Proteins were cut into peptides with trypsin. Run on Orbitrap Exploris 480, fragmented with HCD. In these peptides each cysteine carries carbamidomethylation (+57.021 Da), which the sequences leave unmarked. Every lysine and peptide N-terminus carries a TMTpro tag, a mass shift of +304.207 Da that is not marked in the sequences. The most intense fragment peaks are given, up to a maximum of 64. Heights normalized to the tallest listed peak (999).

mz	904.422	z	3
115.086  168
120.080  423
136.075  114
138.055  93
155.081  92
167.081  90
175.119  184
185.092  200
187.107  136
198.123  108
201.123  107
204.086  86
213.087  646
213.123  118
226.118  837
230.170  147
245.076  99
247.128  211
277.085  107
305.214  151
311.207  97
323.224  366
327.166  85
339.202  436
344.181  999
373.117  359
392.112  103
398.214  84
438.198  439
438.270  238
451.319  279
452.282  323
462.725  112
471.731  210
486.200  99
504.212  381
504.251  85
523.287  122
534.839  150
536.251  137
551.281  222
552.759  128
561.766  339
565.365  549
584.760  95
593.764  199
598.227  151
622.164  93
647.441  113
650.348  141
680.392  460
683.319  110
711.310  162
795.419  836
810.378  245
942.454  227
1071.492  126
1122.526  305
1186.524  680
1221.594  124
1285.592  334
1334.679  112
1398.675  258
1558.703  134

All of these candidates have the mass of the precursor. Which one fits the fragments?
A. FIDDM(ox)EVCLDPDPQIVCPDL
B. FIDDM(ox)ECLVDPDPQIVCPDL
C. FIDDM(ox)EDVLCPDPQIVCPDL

The answer is C. b and y ions matched: 10 for A, 10 for B and 13 for C.

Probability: 0.99
Peak annotations:
344.181 → y3
795.419 → b4
1186.524 → b7
565.365 → b2
680.392 → b3
438.198 → internal PDPQ
339.202 → internal PQI
120.080 → F immonium
504.212 → y4
373.117 → internal CPD
1285.592 → b8
452.282 → b1
1122.526 → b7-CH4SO
1398.675 → b9
438.270 → internal PQIV
942.454 → b5
551.281 → internal PDPQI
247.128 → y2
305.214 → whole tag
650.348 → internal PDPQIV
1558.703 → b10
1071.492 → b6
1221.594 → b8-CH4SO
1334.679 → b9-CH4SO
392.112 → internal DM(ox)E
486.200 → y4-H2O